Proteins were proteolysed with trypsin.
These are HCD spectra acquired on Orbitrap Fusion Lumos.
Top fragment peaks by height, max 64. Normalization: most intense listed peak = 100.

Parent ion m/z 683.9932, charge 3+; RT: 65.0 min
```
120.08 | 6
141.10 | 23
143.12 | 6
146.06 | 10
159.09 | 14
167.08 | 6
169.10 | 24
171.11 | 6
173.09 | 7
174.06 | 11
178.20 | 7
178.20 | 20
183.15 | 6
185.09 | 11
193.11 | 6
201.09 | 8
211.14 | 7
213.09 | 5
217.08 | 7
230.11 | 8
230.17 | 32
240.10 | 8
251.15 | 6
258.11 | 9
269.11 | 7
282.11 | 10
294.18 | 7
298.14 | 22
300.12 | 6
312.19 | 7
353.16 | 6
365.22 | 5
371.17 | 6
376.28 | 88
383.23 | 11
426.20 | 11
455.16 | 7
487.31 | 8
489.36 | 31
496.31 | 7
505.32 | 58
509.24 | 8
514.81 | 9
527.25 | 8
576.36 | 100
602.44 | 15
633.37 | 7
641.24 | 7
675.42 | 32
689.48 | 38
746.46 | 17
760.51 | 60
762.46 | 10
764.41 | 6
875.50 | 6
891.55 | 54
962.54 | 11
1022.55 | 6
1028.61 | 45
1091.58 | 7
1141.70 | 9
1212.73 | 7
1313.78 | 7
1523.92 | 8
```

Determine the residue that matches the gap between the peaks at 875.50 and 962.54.
Between the peaks lies a gap of 87.04, matching serine (S), for which the residue mass is 87.03.

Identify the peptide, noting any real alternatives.
[+42.0106]-MDPSWATQESEAVAEK[+229.1629]
Probability correct: 99%

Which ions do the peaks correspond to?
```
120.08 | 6 [unassigned]
141.10 | 23 [unassigned]
143.12 | 6 [unassigned]
146.06 | 10 [a1]
159.09 | 14 [imm W]
167.08 | 6 [unassigned]
169.10 | 24 [unassigned]
171.11 | 6 [unassigned]
173.09 | 7 [unassigned]
174.06 | 11 [b1]
178.20 | 7 [unassigned]
178.20 | 20 [unassigned]
183.15 | 6 [unassigned]
185.09 | 11 [unassigned]
193.11 | 6 [unassigned]
201.09 | 8 [unassigned]
211.14 | 7 [unassigned]
213.09 | 5 [unassigned]
217.08 | 7 [unassigned]
230.11 | 8 [unassigned]
230.17 | 32 [cleaved tag]
240.10 | 8 [unassigned]
251.15 | 6 [unassigned]
258.11 | 9 [unassigned]
269.11 | 7 [unassigned]
282.11 | 10 [internal DPS-H2O]
294.18 | 7 [unassigned]
298.14 | 22 [unassigned]
300.12 | 6 [internal DPS]
312.19 | 7 [unassigned]
353.16 | 6 [internal PSW-H2O]
365.22 | 5 [y5-NH3^2]
371.17 | 6 [internal PSW]
376.28 | 88 [y1]
383.23 | 11 [unassigned]
426.20 | 11 [unassigned]
455.16 | 7 [b4-H2O]
487.31 | 8 [y2-H2O]
489.36 | 31 [unassigned]
496.31 | 7 [unassigned]
505.32 | 58 [y2]
509.24 | 8 [unassigned]
514.81 | 9 [unassigned]
527.25 | 8 [unassigned]
576.36 | 100 [y3]
602.44 | 15 [unassigned]
633.37 | 7 [unassigned]
641.24 | 7 [b5-H2O]
675.42 | 32 [y4]
689.48 | 38 [unassigned]
746.46 | 17 [y5]
760.51 | 60 [unassigned]
762.46 | 10 [unassigned]
764.41 | 6 [unassigned]
875.50 | 6 [y6]
891.55 | 54 [unassigned]
962.54 | 11 [y7]
1022.55 | 6 [unassigned]
1028.61 | 45 [unassigned]
1091.58 | 7 [y8]
1141.70 | 9 [unassigned]
1212.73 | 7 [unassigned]
1313.78 | 7 [unassigned]
1523.92 | 8 [unassigned]
```

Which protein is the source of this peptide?
StAR-related lipid transfer protein 5 (Stard5, Q9EPQ7), residues 1 to 16.